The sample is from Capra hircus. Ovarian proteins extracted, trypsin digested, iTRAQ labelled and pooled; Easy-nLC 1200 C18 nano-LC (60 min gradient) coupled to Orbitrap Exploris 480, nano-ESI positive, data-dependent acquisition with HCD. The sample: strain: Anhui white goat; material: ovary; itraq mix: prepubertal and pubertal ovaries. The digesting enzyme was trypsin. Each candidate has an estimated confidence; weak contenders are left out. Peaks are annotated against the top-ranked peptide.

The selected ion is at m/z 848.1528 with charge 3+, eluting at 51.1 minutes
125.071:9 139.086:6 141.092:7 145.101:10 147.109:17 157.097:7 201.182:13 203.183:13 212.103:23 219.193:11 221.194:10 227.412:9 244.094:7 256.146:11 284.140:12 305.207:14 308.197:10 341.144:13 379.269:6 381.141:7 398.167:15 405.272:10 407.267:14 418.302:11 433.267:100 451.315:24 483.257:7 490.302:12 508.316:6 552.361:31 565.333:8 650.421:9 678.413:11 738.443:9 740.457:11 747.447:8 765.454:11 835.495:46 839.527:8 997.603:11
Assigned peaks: 451.315 -> y1 +K[iTRAQ8plex], 552.361 -> y2 +T, 738.443 -> y3 +W, 835.495 -> y4 +P, 433.267 -> b1 +[iTRAQ8plex]-Q, 740.457 -> b4 +PPL, 839.527 -> b5 +V, 997.603 -> b7 +TG, 405.272 -> a1, 212.103 -> int PN, 244.094 -> int NE, 284.140 -> int PW, 308.197 -> int PPL, 341.144 -> int PNE, 398.167 -> int PNEG, 407.267 -> int PPLV, 565.333 -> int PPLVTG
ID: [iTRAQ8plex]-QPPLVTGISPNEGIPWTK[iTRAQ8plex] (prob. 90%)
Theoretical neutral mass: 2541.4416 Da
Mass error: -2.0 ppm
Matched intensity: 61%
Bond coverage: 8 of 17
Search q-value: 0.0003
Neutral mass: 2541.437 Da
Residues the ladder does not order: P2-L4, T6-G7, I8-I14